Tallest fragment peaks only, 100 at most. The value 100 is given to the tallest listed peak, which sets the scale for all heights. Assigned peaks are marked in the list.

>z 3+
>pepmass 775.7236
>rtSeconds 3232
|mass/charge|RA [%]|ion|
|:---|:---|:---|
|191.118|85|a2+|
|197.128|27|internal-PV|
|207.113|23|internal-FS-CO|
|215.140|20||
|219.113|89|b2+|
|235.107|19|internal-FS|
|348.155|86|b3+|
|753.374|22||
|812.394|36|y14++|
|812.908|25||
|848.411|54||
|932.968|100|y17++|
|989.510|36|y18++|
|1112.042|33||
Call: FAEIGLAPVGDRFEHGFSFTK [60%]
Observed mass: 2324.149 Da

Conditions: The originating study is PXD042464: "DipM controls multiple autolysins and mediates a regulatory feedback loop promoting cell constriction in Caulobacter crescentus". Source organism: Caulobacter vibrioides. Sample details: strain: NA1000 derivative; material: cells; extract: anti-FLAG co-immunoprecipitation after formaldehyde crosslinking. Proteolysis was carried out with trypsin. These are HCD spectra acquired on Q Exactive Plus.